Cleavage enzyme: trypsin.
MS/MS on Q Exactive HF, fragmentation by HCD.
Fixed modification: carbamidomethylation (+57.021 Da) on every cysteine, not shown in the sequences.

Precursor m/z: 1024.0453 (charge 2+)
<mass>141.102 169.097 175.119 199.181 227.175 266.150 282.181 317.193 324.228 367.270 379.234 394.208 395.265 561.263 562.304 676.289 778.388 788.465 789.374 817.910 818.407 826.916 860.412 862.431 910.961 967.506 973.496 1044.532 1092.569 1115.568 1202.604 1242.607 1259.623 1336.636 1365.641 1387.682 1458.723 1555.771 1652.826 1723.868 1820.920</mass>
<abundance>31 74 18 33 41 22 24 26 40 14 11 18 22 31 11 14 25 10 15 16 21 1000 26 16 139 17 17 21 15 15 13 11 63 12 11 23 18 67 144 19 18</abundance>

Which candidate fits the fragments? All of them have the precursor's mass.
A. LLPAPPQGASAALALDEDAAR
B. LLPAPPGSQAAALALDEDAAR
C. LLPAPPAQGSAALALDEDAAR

C - LLPAPPAQGSAALALDEDAAR. Matched b and y ion counts: 23 for A, 22 for B and 26 for C.

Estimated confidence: high
Fragment ions: 175.119 [y1], 317.193 [y3], 561.263 [y5], 676.289 [y6], 789.374 [y7], 860.412 [y8], 973.496 [y9], 1044.532 [y10], 1115.568 [y11], 1202.604 [y12], 1259.623 [y13], 1387.682 [y14], 1458.723 [y15], 1555.771 [y16], 778.388 [y16++], 1652.826 [y17], 826.916 [y17++], 1723.868 [y18], 862.431 [y18++], 1820.920 [y19], 910.961 [y19++], 967.506 [y20++], 227.175 [b2], 324.228 [b3], 395.265 [b4], 788.465 [b8], 1242.607 [y13-NH3], 817.910 [y17-H2O++], 818.407 [y17-NH3++], 199.181 [a2], 367.270 [a4], 141.102 [int PA-CO], 169.097 [int PA], 266.150 [int PAP], 282.181 [int LPA], 379.234 [int LPAP], 394.208 [int PPAQ]